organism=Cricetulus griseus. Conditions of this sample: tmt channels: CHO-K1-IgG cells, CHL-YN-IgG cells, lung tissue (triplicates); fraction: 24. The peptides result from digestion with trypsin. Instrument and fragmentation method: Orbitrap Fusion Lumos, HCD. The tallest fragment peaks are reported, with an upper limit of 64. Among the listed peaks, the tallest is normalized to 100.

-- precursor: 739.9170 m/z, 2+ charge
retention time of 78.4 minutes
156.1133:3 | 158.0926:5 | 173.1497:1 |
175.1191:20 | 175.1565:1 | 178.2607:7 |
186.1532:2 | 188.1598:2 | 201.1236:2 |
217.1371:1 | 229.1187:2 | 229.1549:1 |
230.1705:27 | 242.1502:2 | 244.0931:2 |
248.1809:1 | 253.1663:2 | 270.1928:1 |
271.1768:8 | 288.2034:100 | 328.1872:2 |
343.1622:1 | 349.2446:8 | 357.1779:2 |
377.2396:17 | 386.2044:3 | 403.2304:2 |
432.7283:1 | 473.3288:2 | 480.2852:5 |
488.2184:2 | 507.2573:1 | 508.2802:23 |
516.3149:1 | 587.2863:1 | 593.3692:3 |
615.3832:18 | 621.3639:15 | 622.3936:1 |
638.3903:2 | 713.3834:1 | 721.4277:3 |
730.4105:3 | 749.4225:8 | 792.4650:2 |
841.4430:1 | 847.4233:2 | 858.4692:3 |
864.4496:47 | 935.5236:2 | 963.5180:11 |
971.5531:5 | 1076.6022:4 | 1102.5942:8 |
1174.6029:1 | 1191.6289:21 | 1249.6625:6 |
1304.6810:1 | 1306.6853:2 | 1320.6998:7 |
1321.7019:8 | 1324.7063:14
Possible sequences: {"[+229.1629]-FMLQDVLDLR": "50%", "[+229.1629]-FMLQDVIDLR": "50%"}
Identified fragments (top candidate): 158.0926 [y(1)-NH3], 175.1191 [y(1)], 201.1236 [internal LD-CO], 229.1187 [internal LD], 230.1705 [cleaved tag], 242.1502 [internal LQ], 244.0931 [internal QD], 270.1928 [y(2)-H2O], 271.1768 [y(2)-NH3], 288.2034 [y(2)], 328.1872 [internal DVL], 343.1622 [internal QDV], 349.2446 [a(1)], 357.1779 [internal LQD], 377.2396 [b(1)], 386.2044 [y(3)-NH3], 403.2304 [y(3)], 480.2852 [a(2)], 488.2184 [internal MLQD], 508.2802 [b(2)], 516.3149 [y(4)], 593.3692 [a(3)], 615.3832 [y(5)], 621.3639 [b(3)], 713.3834 [y(6)-NH3], 721.4277 [a(4)], 730.4105 [y(6)], 749.4225 [b(4)], 841.4430 [y(7)-NH3], 847.4233 [b(5)-NH3], 858.4692 [y(7)], 864.4496 [b(5)], 935.5236 [a(6)], 963.5180 [b(6)], 971.5531 [y(8)], 1076.6022 [b(7)], 1102.5942 [y(9)], 1174.6029 [b(8)-NH3], 1191.6289 [b(8)]